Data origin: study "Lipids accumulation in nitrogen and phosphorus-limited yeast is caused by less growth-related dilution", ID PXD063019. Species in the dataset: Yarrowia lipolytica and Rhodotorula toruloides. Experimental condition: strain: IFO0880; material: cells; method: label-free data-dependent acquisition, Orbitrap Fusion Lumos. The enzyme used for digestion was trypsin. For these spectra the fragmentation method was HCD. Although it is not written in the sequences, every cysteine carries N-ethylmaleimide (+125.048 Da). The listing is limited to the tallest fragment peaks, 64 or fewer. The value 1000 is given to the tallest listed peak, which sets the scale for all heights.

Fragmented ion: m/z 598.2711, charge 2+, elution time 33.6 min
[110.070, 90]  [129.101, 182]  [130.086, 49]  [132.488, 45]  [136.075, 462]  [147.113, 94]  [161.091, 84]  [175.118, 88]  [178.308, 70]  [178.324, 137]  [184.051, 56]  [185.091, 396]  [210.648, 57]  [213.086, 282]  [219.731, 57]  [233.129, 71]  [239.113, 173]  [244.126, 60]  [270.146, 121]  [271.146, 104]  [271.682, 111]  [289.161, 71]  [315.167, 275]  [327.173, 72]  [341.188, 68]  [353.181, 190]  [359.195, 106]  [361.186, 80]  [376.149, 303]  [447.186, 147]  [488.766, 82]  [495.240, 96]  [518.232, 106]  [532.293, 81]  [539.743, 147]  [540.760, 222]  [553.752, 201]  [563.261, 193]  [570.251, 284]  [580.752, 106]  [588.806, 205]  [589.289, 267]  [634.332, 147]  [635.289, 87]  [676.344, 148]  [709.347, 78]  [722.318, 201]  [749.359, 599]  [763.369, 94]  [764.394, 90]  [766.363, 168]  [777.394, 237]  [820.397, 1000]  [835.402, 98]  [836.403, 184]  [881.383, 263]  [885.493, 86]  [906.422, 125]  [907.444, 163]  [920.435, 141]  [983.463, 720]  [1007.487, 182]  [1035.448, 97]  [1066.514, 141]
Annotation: 136.075 [immonium Y]; 161.091 [y2]; 185.091 [a2]; 213.086 [b2]; 315.167 [y4]; 376.149 [b3]; 447.186 [b4]; 518.232 [b9++]; 540.760 [y10++]; 553.752 [b10++]; 634.332 [y6]; 749.359 [y7]; 820.397 [y8]; 881.383 [b7]; 983.463 [y9]; 1035.448 [b9]
Hits:
1) DPYADRYPGAA: 0.99
PTMs: none | Mass error: -2.4 ppm | Matched intensity: 48% | Bonds covered: 8 of 10 | Measured neutral mass: 1194.528 Da | Termini: one end was not made by the enzyme | Residues whose order the peaks leave open: R6-Y7, P8-G9